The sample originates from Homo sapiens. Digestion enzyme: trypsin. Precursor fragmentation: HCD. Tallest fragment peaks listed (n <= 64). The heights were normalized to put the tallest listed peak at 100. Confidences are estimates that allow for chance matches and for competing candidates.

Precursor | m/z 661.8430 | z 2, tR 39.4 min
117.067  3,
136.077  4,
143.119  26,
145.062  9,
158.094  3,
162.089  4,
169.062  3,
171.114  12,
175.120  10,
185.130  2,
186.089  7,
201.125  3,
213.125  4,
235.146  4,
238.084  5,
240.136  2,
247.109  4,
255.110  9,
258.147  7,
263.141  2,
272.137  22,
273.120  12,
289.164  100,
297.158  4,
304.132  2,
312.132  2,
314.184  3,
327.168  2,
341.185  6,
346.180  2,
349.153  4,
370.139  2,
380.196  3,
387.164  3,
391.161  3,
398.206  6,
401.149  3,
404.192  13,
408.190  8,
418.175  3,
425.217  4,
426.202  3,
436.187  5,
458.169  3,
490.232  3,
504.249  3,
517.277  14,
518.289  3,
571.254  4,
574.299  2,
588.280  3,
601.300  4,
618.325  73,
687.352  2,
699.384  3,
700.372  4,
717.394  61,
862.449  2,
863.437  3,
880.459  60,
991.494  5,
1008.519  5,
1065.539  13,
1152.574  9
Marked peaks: 175.120 is y1+; 289.164 is y2+; 404.192 is y3+; 517.277 is y4+; 618.325 is y5+; 717.394 is y6+; 880.459 is y7+; 1008.519 is y8+; 1065.539 is y9+; 1152.574 is y10+; 171.114 is b2+; 258.147 is b3+; 158.094 is y1-NH3+; 272.137 is y2-NH3+; 387.164 is y3-NH3+; 601.300 is y5-NH3+; 699.384 is y6-H2O+; 700.372 is y6-NH3+; 862.449 is y7-H2O+; 863.437 is y7-NH3+; 991.494 is y8-NH3+; 240.136 is b3-H2O+; 297.158 is b4-H2O+; 425.217 is b5-H2O+; 426.202 is b5-NH3+; 588.280 is b6-H2O+; 687.352 is b7-H2O+; 143.119 is a2+; 117.067 is internal SG-CO; 145.062 is internal SG; 186.089 is internal GQ; 201.125 is internal LS; 235.146 is internal YV-CO; 255.110 is internal SGQ-H2O; 263.141 is internal YV; 273.120 is internal SGQ; 349.153 is internal GQY; 436.187 is internal SGQY; 136.077 is Imm-Y
Top hit: GLSGQYVTLDNR
Conf.: 0.99
Next best: none close
Mods: none; Formula: C56H91N17O20; Calculated monoisotopic mass: 1321.6626 Da; Share of listed intensity explained: 86%; From protein: Protocadherin-20 (PCDH20, Q8N6Y1); Taxon: Homo sapiens; Precursor neutral mass: 1321.671 Da; Residues the ladder does not order: G1-L2